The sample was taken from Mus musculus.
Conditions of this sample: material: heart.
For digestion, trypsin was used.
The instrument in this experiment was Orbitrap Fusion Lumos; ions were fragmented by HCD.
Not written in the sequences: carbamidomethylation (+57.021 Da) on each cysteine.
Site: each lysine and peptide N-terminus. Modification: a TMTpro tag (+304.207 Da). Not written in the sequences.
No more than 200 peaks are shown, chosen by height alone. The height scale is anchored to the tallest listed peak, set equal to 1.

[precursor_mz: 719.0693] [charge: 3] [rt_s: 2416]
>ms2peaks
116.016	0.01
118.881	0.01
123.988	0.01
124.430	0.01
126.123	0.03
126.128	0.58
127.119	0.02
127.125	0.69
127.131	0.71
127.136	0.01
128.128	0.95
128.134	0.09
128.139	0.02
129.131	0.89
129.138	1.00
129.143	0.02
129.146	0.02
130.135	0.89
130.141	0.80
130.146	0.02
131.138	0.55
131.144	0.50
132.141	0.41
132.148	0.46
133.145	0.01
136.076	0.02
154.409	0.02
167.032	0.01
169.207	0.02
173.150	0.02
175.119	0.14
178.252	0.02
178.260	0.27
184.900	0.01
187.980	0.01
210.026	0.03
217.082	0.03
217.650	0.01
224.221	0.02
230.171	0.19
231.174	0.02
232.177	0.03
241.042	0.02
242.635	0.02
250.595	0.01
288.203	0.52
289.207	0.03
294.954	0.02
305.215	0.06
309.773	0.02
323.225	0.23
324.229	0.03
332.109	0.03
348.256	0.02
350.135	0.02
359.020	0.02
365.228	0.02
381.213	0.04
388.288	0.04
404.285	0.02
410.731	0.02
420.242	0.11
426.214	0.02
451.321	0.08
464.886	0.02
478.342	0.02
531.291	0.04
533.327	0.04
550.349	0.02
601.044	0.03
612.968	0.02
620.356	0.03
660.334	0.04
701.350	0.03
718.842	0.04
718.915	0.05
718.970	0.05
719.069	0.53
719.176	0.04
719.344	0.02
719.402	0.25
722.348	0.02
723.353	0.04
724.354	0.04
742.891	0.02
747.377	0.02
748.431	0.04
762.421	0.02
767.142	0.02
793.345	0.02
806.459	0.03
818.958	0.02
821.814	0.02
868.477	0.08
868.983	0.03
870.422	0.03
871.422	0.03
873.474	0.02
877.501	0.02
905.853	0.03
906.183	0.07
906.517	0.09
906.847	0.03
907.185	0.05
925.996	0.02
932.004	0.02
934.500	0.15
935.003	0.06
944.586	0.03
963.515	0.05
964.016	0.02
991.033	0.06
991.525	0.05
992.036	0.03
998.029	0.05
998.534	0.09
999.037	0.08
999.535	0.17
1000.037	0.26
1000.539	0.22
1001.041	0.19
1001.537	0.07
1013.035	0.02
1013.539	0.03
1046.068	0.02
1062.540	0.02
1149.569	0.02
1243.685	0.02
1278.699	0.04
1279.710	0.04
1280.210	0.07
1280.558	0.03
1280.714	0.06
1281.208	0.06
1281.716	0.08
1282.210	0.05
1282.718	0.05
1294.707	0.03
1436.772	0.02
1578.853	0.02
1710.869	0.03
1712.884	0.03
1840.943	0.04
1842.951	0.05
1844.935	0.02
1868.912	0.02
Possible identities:
1. DLSVSAGKEEQDIR (0.99)
Chemical formula: C79[13C]14H157N21[15N]4O32
Precursor mass error: +3.9 ppm
Share of listed intensity explained: 70%
Backbone bonds with an ion: 10 of 13
Protein: Adhesion G protein-coupled receptor F5 (Adgrf5, G5E8Q8)
Measured neutral mass: 2154.186 Da
Residues whose order the peaks leave open: G7-E9, Q11-D12
Ion assignments: 175.12 is y1 | 288.20 is y2 | 531.29 is y4 | 660.33 is y5 | 1278.70 is y8 | 1436.77 is y10 | 868.48 is y13++ | 420.24 is b1 | 533.33 is b2 | 620.36 is b3 | 806.46 is b5 | 877.50 is b6 | 748.43 is b9++ | 991.03 is b13++ | 926.00 is b12-NH3++ | 719.07 is precursor+++ | 305.22 is intact tag | 126.12 is tag reporter | 126.13 is tag reporter | 127.12 is tag reporter | 127.13 is tag reporter | 127.13 is tag reporter | 127.14 is tag reporter | 128.13 is tag reporter | 128.13 is tag reporter | 128.14 is tag reporter | 129.13 is tag reporter | 129.14 is tag reporter | 129.14 is tag reporter | 129.15 is tag reporter | 130.14 is tag reporter | 130.14 is tag reporter | 130.15 is tag reporter | 131.14 is tag reporter | 131.14 is tag reporter | 132.14 is tag reporter | 132.15 is tag reporter | 133.15 is tag reporter | 289.21 is y2 isotope | 719.40 is precursor+++ isotope | 868.98 is y13++ isotope | 1279.71 is y8 isotope